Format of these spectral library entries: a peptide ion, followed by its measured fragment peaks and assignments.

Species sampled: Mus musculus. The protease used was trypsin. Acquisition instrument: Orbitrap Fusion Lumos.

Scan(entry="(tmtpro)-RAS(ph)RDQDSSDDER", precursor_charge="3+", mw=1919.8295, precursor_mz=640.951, peakList=[(110.071, 1), (112.087, 1, "R-NH3 immonium"), (112.365, 1), (113.048, 1), (114.965, 1), (118.971, 1), (119.928, 1), (124.478, 1), (124.778, 1), (136.062, 2), (136.853, 2), (138.446, 2), (141.763, 2), (147.027, 2), (152.056, 2), (153.168, 2), (158.092, 3, "y1-NH3"), (162.077, 2), (167.240, 2), (175.119, 16, "y1"), (176.371, 2), (207.482, 2), (212.890, 2), (213.205, 2), (248.327, 2), (257.693, 2), (261.038, 2), (269.124, 3), (273.913, 2), (286.151, 4, "y2-H2O"), (287.135, 4, "y2-NH3"), (304.161, 65, "y2"), (330.171, 2), (380.249, 3), (398.143, 2), (414.193, 2), (419.188, 11, "y3"), (436.754, 2, "b5-H3PO4++"), (450.834, 3), (472.818, 4), (490.828, 12), (508.838, 6), (509.296, 3), (528.757, 3), (536.968, 3), (544.783, 2), (544.818, 3), (549.782, 3), (588.284, 3), (594.284, 8), (602.286, 5), (611.748, 3, "y10++"), (614.295, 6), (620.726, 2), (622.738, 6), (636.730, 3), (645.326, 3, "b9-H3PO4++"), (694.331, 5), (702.843, 11, "b10-H3PO4++"), (708.235, 3), (708.279, 15, "y6"), (711.850, 4), (724.365, 3), (730.827, 3), (751.350, 3), (769.360, 6), (810.883, 3), (816.357, 3), (817.350, 3), (823.357, 3), (825.860, 5), (834.874, 4), (842.894, 4), (933.353, 4, "y8-H2O"), (951.367, 3, "y8"), (1066.392, 6, "y9"), (1115.585, 20, "b7-H3PO4"), (1137.337, 2), (1144.356, 3), (1182.599, 3), (1345.555, 3), (1502.678, 14), (1519.703, 51, "b11-H3PO4"), (1648.716, 16), (1665.741, 11), (1805.833, 36), (1822.858, 100)])
Reliability: 99%

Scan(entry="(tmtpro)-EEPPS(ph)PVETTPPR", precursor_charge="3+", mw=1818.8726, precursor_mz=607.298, peakList=[(139.086, 7), (149.045, 4), (152.056, 3), (167.055, 5), (167.081, 5), (169.133, 7, "int PV-CO"), (175.119, 7, "y1"), (185.092, 1), (185.116, 2, "y3++"), (195.076, 4), (195.112, 2, "int PP"), (197.128, 2, "int PV"), (212.139, 3), (221.084, 10), (225.043, 13), (230.170, 5), (236.139, 5), (238.155, 3), (239.095, 16), (255.145, 3, "y2-NH3"), (264.134, 6), (266.150, 8), (272.171, 3, "y2"), (281.051, 2), (299.061, 6), (305.214, 7, "cleaved tag"), (309.192, 3), (326.171, 2, "int PVE"), (333.192, 10), (344.976, 2), (352.198, 17, "y3-NH3"), (353.157, 2), (359.028, 7), (362.111, 2, "int PPS(ph)"), (369.224, 22, "y3"), (388.288, 3), (392.246, 2), (406.262, 4, "a1"), (413.717, 1), (426.246, 2), (432.257, 4), (434.257, 28, "b1"), (436.233, 2), (451.320, 15), (460.255, 2), (470.272, 10, "y4"), (488.294, 2), (491.315, 1), (509.305, 8), (518.309, 2), (527.293, 3), (535.304, 13, "a2"), (545.289, 5, "b2-H2O"), (550.388, 4), (552.367, 2), (563.299, 100, "b2"), (571.319, 32, "y5"), (574.639, 2, "p-H3PO4+++"), (576.298, 3), (603.378, 6), (617.817, 2), (631.373, 5), (656.336, 4), (660.352, 19, "b3"), (662.367, 2), (682.351, 8, "y6-H2O"), (700.362, 58, "y6"), (718.405, 2), (722.436, 2), (735.431, 3), (755.404, 1), (763.410, 1), (781.419, 3, "y7-H2O"), (796.436, 1), (799.430, 27, "y7"), (809.414, 4), (826.426, 14, "b5-H3PO4"), (871.454, 1), (877.473, 16), (895.484, 33), (905.470, 4), (923.479, 28, "b6-H3PO4"), (965.504, 15, "y9-H3PO4"), (975.489, 2), (976.543, 2), (993.498, 17), (994.552, 8), (1000.500, 2), (1018.529, 2), (1022.548, 5, "b7-H3PO4"), (1044.545, 3), (1053.595, 2), (1058.607, 17), (1062.556, 25, "y10-H3PO4"), (1129.597, 4), (1159.610, 4, "y11-H3PO4"), (1172.550, 2), (1212.788, 3), (1257.586, 2, "y11"), (1684.877, 6)])
Reliability: 99%

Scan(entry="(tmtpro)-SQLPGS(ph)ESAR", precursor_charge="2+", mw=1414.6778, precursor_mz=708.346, peakList=[(110.071, 2), (112.086, 1, "R-NH3 immonium"), (152.056, 3), (158.092, 2, "y1-NH3"), (175.118, 8, "y1"), (230.170, 7), (246.156, 1, "y2"), (248.193, 2), (305.214, 5, "cleaved tag"), (323.224, 3), (325.150, 1), (333.187, 6, "y3"), (348.256, 1), (353.145, 2), (354.249, 1), (374.235, 1), (388.250, 3), (388.287, 2), (392.246, 4, "b1"), (432.256, 2), (451.319, 5), (462.230, 3, "y4"), (492.309, 1, "a2"), (502.294, 2, "b2-H2O"), (506.272, 1), (520.304, 8, "b2"), (548.371, 3), (552.367, 1), (592.325, 1), (601.360, 2), (605.308, 3), (605.393, 4, "a3"), (610.367, 2), (627.323, 3), (633.388, 14, "b3"), (642.856, 5), (644.352, 4), (650.353, 5), (651.861, 2), (666.316, 2), (668.298, 4), (668.363, 12), (685.325, 12, "y7-H3PO4"), (731.367, 3), (770.416, 1), (785.354, 1), (798.410, 3, "y8-H3PO4"), (856.482, 1, "b6-H3PO4"), (926.467, 2, "y9-H3PO4"), (952.452, 1), (985.526, 1, "b7-H3PO4"), (1013.500, 2), (1063.603, 1), (1070.528, 1), (1086.535, 1), (1088.544, 4), (1097.525, 1), (1130.570, 3), (1132.575, 2), (1140.553, 2), (1142.567, 5), (1144.565, 7), (1161.584, 100), (1179.595, 7), (1187.573, 6), (1317.707, 87)])
Reliability: 99%

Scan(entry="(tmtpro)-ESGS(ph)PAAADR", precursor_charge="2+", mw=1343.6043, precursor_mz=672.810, peakList=[(110.071, 2), (112.050, 10), (112.087, 5, "R-NH3 immonium"), (115.087, 1), (116.070, 1), (136.062, 10), (138.055, 2), (142.948, 3), (152.057, 19), (157.108, 3, "y1-H2O"), (158.092, 4, "y1-NH3"), (164.479, 1), (174.039, 3), (175.119, 40, "y1"), (181.588, 2), (193.049, 1), (199.194, 1), (230.170, 7), (234.413, 1), (248.078, 1), (248.193, 4), (255.109, 2), (270.176, 4), (272.172, 3), (273.119, 3, "y2-NH3"), (290.146, 2, "y2"), (305.214, 5, "cleaved tag"), (306.049, 2), (312.049, 3), (323.225, 4), (344.157, 2, "y3-NH3"), (344.223, 3), (348.069, 2), (348.256, 3), (358.698, 3), (361.183, 4, "y3"), (372.696, 2), (406.261, 2, "a1"), (408.214, 2), (410.026, 2), (426.199, 2, "int PAAAD"), (428.036, 2), (432.220, 4, "y4"), (433.273, 2), (434.257, 7, "b1"), (449.268, 5), (451.319, 3), (451.919, 1), (503.255, 2, "y5"), (521.289, 3, "b2"), (547.353, 3), (556.288, 2), (578.311, 3, "b3"), (595.672, 3), (600.310, 44, "y6"), (607.385, 4), (608.815, 5), (613.354, 4), (614.815, 9), (623.820, 86, "p-H3PO4++"), (632.826, 47), (640.009, 4), (647.331, 25, "b4-H3PO4"), (659.381, 2), (665.341, 5), (689.626, 1), (722.445, 3), (726.356, 2, "y8-H3PO4"), (737.896, 2), (796.429, 3), (802.439, 5), (806.935, 2), (812.450, 4), (813.384, 5, "y9-H3PO4"), (814.940, 6), (815.420, 3, "b6-H3PO4"), (822.439, 3), (831.952, 2), (841.481, 2), (847.455, 2), (879.450, 2), (884.498, 2), (886.458, 2, "b7-H3PO4"), (913.391, 3, "b6"), (1017.471, 5), (1030.475, 2), (1061.504, 2), (1069.480, 2), (1071.479, 3), (1072.516, 4, "b9-H3PO4"), (1073.493, 10), (1091.512, 100), (1109.524, 23), (1117.492, 2), (1185.562, 2), (1188.575, 9), (1190.481, 2), (1620.889, 11), (1645.889, 15), (1663.914, 7)])
Reliability: 99%